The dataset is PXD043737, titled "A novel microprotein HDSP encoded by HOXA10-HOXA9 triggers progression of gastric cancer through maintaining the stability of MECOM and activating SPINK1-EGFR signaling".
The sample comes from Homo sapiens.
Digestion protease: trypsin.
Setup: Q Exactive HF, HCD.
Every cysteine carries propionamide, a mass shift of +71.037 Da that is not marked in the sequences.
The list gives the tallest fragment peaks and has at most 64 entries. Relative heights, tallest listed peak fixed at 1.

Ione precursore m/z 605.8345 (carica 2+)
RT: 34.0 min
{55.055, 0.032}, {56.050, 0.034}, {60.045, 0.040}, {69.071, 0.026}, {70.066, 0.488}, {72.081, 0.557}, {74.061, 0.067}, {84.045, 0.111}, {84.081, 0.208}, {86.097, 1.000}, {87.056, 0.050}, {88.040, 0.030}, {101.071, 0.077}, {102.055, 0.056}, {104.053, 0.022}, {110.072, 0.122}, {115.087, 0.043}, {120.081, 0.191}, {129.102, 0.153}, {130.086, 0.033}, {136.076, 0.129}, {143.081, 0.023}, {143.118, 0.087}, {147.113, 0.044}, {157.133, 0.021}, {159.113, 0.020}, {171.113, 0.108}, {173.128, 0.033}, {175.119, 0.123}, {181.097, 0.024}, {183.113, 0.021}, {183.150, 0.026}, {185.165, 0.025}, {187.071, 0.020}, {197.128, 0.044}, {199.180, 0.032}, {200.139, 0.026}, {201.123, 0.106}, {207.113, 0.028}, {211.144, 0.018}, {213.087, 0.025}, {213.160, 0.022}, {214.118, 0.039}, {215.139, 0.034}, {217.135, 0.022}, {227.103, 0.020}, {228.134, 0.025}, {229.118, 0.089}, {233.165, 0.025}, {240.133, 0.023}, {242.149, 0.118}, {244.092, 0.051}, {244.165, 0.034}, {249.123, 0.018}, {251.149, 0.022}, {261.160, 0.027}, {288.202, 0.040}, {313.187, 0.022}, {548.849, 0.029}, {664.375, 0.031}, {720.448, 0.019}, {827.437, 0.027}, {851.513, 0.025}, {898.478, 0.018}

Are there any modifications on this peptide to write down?
Modifications to report: none.

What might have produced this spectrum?
AVAAAYTFLQR
Probability correct: 0.98

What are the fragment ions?
72.081 = imm V, 74.061 = imm T, 84.045 = imm Q-NH3, 86.097 = imm L/I, 101.071 = imm Q, 115.087 = internal AA-CO, 120.081 = imm F, 136.076 = imm Y, 143.081 = internal AA, 143.118 = a2, 171.113 = b2, 175.119 = y1, 214.118 = internal AAA, 233.165 = internal FL-CO, 242.149 = b3, 249.123 = internal TF, 261.160 = internal FL, 313.187 = b4, 664.375 = y5, 827.437 = y6, 898.478 = y7

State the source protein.
Endoplasmic reticulum protein SC65 (P3H4, Q92791), residues 161 to 171.

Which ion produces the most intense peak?
m/z 86.097, ion imm L/I, the immonium ion of leucine or isoleucine.

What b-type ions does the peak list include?
b2, b3 and b4.